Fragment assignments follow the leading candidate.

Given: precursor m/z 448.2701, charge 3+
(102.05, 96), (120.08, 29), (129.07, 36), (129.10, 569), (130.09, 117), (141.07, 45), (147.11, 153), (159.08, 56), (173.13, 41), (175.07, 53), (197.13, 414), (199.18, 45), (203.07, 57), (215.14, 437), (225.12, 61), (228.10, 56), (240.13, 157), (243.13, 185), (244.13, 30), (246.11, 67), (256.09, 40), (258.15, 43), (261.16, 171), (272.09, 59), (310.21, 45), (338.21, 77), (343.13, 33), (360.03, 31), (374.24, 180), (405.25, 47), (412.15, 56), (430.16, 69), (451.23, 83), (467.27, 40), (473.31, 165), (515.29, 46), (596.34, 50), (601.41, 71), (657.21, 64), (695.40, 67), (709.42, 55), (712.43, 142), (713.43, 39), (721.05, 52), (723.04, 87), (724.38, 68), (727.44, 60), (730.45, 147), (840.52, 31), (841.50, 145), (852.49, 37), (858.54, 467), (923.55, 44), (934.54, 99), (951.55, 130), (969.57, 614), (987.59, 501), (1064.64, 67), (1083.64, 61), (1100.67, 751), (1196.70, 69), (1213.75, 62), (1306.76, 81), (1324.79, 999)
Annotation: 147.11 (y1+ +K) | 261.16 (y2+ +N) | 374.24 (y3+ +L) | 473.31 (y4+ +V) | 601.41 (y5+ +K) | 730.45 (y6+ +E) | 858.54 (y7+ +K) | 987.59 (y8+ +E) | 1100.67 (y9+ +I) | 1213.75 (y10+ +L) | 243.13 (b2+ +EL) | 969.57 (b8+) | 1196.70 (b10+ +LN) | 129.10 (y1-H2O+) | 130.09 (y1-NH3+) | 244.13 (y2-NH3+) | 712.43 (y6-H2O+) | 713.43 (y6-NH3+) | 1083.64 (y9-NH3+) | 225.12 (b2-H2O+) | 338.21 (b3-H2O+) | 724.38 (b6-H2O+) | 852.49 (b7-H2O+) | 951.55 (b8-H2O+) | 1064.64 (b9-H2O+) | 102.05 (a1+) | 215.14 (a2+) | 240.13 (EK-H2O internal) | 258.15 (EK internal) | 515.29 (EKEK internal)
Peptide call: ELIEKEKVLNK (prob. 99%)
Modifications: none
From protein: Centromere protein F (CENPF, P49454)
Residues: 328-338
Species: Homo sapiens
Neutral mass: 1341.788 Da
Order taken from the database: none

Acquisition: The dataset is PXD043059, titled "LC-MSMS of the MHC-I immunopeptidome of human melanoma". The sample analysed here came from Homo sapiens. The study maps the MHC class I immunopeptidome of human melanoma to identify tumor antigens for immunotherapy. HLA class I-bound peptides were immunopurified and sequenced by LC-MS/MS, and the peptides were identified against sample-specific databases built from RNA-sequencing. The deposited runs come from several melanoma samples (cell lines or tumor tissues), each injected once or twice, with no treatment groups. Sample conditions: extract: MHC class I immunoprecipitated peptides. Protease treatment was omitted before the peptides were measured. MS/MS acquired on orbitrap.